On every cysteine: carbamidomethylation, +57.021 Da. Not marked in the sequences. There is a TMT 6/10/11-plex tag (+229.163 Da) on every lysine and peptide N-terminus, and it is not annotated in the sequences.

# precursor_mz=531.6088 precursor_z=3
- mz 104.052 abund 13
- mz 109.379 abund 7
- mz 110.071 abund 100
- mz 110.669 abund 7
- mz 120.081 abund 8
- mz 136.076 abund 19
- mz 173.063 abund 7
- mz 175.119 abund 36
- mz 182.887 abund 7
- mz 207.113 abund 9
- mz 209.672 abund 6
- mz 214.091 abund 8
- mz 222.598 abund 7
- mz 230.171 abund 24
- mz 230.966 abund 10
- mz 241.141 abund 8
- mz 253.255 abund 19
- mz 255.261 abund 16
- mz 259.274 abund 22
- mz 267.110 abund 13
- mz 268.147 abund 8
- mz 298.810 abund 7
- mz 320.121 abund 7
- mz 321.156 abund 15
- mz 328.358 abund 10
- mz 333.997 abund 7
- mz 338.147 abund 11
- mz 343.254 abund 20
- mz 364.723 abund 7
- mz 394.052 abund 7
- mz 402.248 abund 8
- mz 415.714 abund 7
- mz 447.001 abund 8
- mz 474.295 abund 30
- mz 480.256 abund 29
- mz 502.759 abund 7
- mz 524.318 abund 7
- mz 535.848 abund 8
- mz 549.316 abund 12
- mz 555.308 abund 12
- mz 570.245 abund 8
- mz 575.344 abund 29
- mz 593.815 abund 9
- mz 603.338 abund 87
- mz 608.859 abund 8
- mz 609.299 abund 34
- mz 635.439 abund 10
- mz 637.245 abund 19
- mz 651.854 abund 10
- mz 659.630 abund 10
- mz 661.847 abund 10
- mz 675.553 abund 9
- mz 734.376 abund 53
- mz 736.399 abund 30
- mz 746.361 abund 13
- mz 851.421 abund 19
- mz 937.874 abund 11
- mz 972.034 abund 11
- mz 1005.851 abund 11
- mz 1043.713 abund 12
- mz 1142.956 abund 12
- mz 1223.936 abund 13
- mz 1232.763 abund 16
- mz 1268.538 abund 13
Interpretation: LMEMIHEAAYR (99%)
Modified residues: only the fixed ones
Elemental formula: C67[13C]4H114N17[15N]O19S2
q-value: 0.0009
Protein match: Ubiquinol-cytochrome c reductase core subunit 2 (MGAL_10B022994, A0A8B6BL03)
Precursor neutral mass: 1591.805 Da
Stretches of unproven order: A8-Y10
Peak identities:
104.052	imm M
110.071	imm H
136.076	imm Y
175.119	y1
230.171	intact tag
267.110	int(HE)
321.156	y2-NH3
338.147	int(HEA)
343.254	b1
474.295	b2
480.256	y4
575.344	a3
603.338	b3
609.299	y5
734.376	b4
746.361	y6

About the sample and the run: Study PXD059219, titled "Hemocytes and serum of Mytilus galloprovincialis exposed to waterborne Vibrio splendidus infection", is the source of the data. This sample is of Mytilus galloprovincialis origin. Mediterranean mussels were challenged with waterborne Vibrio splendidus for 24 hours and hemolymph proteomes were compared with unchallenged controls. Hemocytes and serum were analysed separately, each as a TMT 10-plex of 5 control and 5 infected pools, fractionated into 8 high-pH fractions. Conditions of this sample: run type: fraction series; material: hemocytes; tmt mix: 5 control and 5 Vibrio splendidus infected pools; fraction: high pH fraction 6. Protein digestion was performed with trypsin. Data were collected on LTQ Orbitrap Elite.